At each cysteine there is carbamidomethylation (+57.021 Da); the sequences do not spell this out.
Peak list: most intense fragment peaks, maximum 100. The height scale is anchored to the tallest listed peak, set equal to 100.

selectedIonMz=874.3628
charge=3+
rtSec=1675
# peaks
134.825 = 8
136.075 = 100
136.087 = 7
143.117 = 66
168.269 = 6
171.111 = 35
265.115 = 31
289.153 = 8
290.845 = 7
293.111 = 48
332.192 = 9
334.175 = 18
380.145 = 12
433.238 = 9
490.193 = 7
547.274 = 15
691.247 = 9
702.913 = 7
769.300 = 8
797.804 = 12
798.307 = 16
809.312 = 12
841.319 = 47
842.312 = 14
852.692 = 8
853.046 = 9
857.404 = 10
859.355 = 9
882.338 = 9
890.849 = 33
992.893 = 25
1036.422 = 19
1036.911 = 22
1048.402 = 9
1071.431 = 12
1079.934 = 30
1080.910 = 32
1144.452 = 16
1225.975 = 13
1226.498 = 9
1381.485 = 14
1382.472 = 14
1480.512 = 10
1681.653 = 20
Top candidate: AVYESSGFVSGGVCDDCM[Oxidation]HNTQGK
Confidence: 0.99
Modified residues: oxidation on M18 | Chemical formula: C106H161N31O41S3 | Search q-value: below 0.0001 | Protein match: Laminin subunit beta-1 (lam-1, O44565) | Location: 358-381 | Precursor neutral mass: 2620.067 Da | Order not fixed by the main ion series: A1-V2, G7-F8, G12-V13, C14-H19, Q22-K24
Fragment assignments:
m/z 136.075: immonium Y
m/z 143.117: a(2)
m/z 293.111: YE internal
m/z 841.319: y(15) 2+
m/z 171.111: b(2)
m/z 890.849: y(16) 2+
m/z 265.115: YE-CO internal
m/z 1079.934: y(20) 2+
m/z 992.893: y(18) 2+
m/z 1681.653: y(15)
m/z 1036.422: y(19) 2+
m/z 334.175: b(3)
m/z 798.307: y(14) 2+ iso1
m/z 1144.452: y(21) 2+
m/z 547.274: y(5)
m/z 1381.485: y(11)
m/z 1225.975: y(22) 2+
m/z 797.804: y(14) 2+
m/z 380.145: YES internal
m/z 1071.431: y(20)-NH3 2+
m/z 332.192: y(3)
m/z 882.338: y(16)-NH3 2+
m/z 433.238: y(4)
m/z 691.247: y(11) 2+
m/z 769.300: y(13) 2+

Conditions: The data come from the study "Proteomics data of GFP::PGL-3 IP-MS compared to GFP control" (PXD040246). The biological source of the sample is Caenorhabditis elegans. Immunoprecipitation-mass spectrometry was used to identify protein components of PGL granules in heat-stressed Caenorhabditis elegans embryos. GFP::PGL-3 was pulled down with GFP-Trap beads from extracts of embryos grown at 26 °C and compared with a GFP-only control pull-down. The sample: material: embryos; treatment: heat stress (26 °C); extract: GFP-Trap immunoprecipitation. The enzyme used for digestion was trypsin. Acquisition details: instrument Orbitrap Exploris 480, fragmentation HCD.